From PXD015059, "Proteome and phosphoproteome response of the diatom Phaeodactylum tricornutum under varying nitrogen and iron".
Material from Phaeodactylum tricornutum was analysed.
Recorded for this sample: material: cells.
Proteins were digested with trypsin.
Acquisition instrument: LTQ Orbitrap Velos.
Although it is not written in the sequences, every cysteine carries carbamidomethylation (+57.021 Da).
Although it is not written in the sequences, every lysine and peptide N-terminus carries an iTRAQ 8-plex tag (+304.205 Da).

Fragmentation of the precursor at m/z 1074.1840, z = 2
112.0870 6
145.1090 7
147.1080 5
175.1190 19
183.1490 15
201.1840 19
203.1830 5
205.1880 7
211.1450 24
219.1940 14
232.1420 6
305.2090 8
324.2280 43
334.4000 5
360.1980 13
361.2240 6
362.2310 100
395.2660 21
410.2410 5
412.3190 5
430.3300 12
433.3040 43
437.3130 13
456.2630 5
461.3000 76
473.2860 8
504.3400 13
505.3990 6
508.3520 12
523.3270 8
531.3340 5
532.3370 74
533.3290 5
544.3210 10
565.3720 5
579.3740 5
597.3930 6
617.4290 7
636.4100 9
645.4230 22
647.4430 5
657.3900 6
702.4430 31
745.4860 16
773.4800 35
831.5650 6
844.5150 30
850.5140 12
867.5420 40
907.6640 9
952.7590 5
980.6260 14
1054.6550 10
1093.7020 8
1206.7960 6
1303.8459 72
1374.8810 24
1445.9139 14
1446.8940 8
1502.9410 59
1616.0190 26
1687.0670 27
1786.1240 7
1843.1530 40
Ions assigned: [(175.1190, "y1"), (232.1420, "y2"), (360.1980, "y4"), (473.2860, "y5"), (544.3210, "y6"), (867.5420, "y9"), (980.6260, "y10"), (1093.7020, "y11"), (1206.7960, "y12"), (1303.8459, "y13"), (1374.8810, "y14"), (1445.9139, "y15"), (1502.9410, "y16"), (1616.0190, "y17"), (1687.0670, "y18"), (1786.1240, "y19"), (362.2310, "b1"), (461.3000, "b2"), (532.3370, "b3"), (645.4230, "b4"), (702.4430, "b5"), (773.4800, "b6"), (844.5150, "b7"), (1054.6550, "b9"), (456.2630, "y5-NH3"), (850.5140, "y9-NH3"), (433.3040, "a2"), (504.3400, "a3"), (617.4290, "a4"), (745.4860, "a6"), (183.1490, "internal-PL-CO"), (211.1450, "internal-PL"), (324.2280, "internal-PLL"), (395.2660, "internal-APLL"), (437.3130, "internal-PLLL"), (508.3520, "internal-PLLAL"), (565.3720, "internal-PLLALG"), (112.0870, "imm(R-NH3)")]
Best candidate: GVALGAAPLLLPLLALGAGR [high, 99%]
Modified residues: only the fixed ones
Molecular formula: C93[13C]7H175N26[15N]O24
Calculated mass: 2146.3508 Da
Matched intensity: 81%
Species: Phaeodactylum tricornutum